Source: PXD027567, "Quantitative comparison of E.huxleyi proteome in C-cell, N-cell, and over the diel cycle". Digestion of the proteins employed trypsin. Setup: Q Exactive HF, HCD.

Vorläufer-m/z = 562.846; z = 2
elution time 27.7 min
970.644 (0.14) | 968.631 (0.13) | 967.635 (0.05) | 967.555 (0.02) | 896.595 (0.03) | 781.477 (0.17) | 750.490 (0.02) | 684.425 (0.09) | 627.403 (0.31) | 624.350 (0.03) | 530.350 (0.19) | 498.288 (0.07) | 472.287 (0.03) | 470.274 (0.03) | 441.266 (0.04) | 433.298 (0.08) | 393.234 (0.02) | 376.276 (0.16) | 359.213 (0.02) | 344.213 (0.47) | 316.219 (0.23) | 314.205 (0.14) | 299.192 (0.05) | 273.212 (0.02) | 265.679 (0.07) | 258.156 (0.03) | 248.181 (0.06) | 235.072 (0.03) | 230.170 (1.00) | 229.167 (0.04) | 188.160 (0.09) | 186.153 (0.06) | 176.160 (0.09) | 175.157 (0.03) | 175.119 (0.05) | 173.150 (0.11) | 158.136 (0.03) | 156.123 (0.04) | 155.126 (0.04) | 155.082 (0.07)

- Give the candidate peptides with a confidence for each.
  (tmt)-NPGPPGK(tmt) (very strong)

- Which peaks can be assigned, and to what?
  376.276 y1+ +K(tmt)
433.298 y2+ +G
530.350 y3+ +P
627.403 y4+ +P
314.205 y4++
684.425 y5+ +G
781.477 y6+ +P
344.213 b1+ +(tmt)-N
441.266 b2+ +P
498.288 b3+ +G
316.219 a1+
155.082 internal-PG
230.170 whole tag

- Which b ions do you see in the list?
  b1, b2 and b3.